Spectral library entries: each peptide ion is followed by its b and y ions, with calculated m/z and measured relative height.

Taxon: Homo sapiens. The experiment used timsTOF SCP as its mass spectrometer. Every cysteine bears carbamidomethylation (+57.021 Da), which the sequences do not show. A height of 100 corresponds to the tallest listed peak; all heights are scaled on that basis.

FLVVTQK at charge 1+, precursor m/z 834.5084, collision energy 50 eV
261.160 <50%> b(2)
360.228 <53%> b(3)
376.219 <43%> y(3)
459.297 <48%> b(4)
475.287 <100%> y(4)
560.344 <80%> b(5)
574.356 <25%> y(5)
687.440 <67%> y(6)

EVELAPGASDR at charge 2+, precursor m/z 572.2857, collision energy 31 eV
358.161 <65%> b(3)
377.178 <63%> y(3)
448.215 <13%> y(4)
471.245 <42%> b(4)
505.237 <40%> y(5)
542.282 <32%> b(5)
602.289 <100%> y(6)
673.326 <99%> y(7)
767.393 <66%> b(8)
786.410 <30%> y(8)
915.453 <40%> y(9)

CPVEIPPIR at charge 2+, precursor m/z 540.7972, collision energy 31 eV
288.203 <21%> y(2)
357.159 <22%> b(3)
482.309 <100%> y(4)
486.202 <18%> b(4)
595.393 <17%> y(5)
599.286 <30%> b(5)
724.435 <15%> y(6)
823.504 <9%> y(7)

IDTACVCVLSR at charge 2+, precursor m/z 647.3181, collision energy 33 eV
229.118 <70%> b(2)
330.166 <36%> b(3)
375.235 <61%> y(3)
474.303 <20%> y(4)
561.234 <39%> b(5)
634.334 <100%> y(5)
733.403 <61%> y(6)
820.333 <42%> b(7)
893.433 <41%> y(7)
964.470 <37%> y(8)
1032.485 <18%> b(9)
1065.518 <54%> y(9)
1180.545 <79%> y(10)

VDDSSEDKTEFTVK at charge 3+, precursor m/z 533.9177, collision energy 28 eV
330.130 <27%> b(3)
362.697 <27%> y(6) 2+
484.258 <26%> y(8) 2+
494.297 <33%> y(4)
548.780 <31%> y(9) 2+
592.296 <43%> y(10) 2+
623.340 <15%> y(5)
635.812 <80%> y(11) 2+
693.325 <100%> y(12) 2+
724.388 <25%> y(6)
748.263 <26%> b(7)
750.839 <55%> y(13) 2+
852.483 <17%> y(7)
967.509 <37%> y(8)
1183.584 <19%> y(10)

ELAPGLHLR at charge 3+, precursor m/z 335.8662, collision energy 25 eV
288.203 <36%> y(2)
298.187 <53%> y(5) 2+
346.714 <36%> y(6) 2+
425.262 <31%> y(3)
538.346 <71%> y(4)
595.367 <100%> y(5)
692.420 <31%> y(6)
763.457 <13%> y(7)

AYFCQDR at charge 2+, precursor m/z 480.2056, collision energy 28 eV
382.176 <28%> b(3)
418.204 <25%> y(3)
578.235 <94%> y(4)
725.304 <100%> y(5)
888.367 <16%> y(6)

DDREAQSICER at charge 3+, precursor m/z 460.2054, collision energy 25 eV
294.125 <62%> b(5) 2+
464.192 <80%> y(3)
516.205 <47%> b(4)
577.276 <30%> y(4)
587.242 <70%> b(5)
664.308 <100%> y(5)
715.301 <42%> b(6)
792.367 <40%> y(6)
802.333 <48%> b(7)

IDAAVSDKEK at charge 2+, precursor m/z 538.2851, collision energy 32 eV
229.118 <35%> b(2)
276.155 <23%> y(2)
300.155 <61%> b(3)
371.193 <34%> b(4)
404.250 <36%> y(3)
470.261 <4%> b(5)
519.277 <56%> y(4)
606.309 <100%> y(5)
705.378 <71%> y(6)
776.415 <58%> y(7)
847.452 <23%> y(8)
929.457 <28%> b(9)
962.479 <35%> y(9)

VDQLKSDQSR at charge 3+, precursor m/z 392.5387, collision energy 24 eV
262.151 <46%> y(2)
390.210 <33%> y(3)
417.227 <50%> y(7) 2+
456.245 <57%> b(4)
505.237 <10%> y(4)
538.770 <35%> y(9) 2+
592.269 <100%> y(5)
720.363 <47%> y(6)
833.448 <31%> y(7)

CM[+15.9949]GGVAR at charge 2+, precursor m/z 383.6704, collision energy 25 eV
246.156 <40%> y(2)
345.224 <42%> y(3)
402.246 <24%> y(4)
422.116 <33%> b(4)
459.267 <100%> y(5)
606.303 <39%> y(6)

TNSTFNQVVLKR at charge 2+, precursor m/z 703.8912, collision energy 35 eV
216.098 <26%> b(2)
303.130 <100%> b(3)
303.214 <37%> y(2)
404.178 <24%> b(4)
416.298 <63%> y(3)
515.366 <43%> y(4)
551.246 <35%> b(5)
614.435 <43%> y(5)
665.289 <39%> b(6)
742.493 <29%> y(6)
793.348 <28%> b(7)
856.536 <36%> y(7)
892.416 <35%> b(8)
991.484 <28%> b(9)
1003.605 <29%> y(8)
1104.652 <33%> y(9)
1191.684 <12%> y(10)

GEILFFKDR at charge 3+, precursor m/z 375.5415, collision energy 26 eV
290.146 <28%> y(2)
418.239 <100%> b(7) 2+
418.241 <63%> y(3)
565.309 <76%> y(4)
712.378 <71%> y(5)
825.462 <29%> y(6)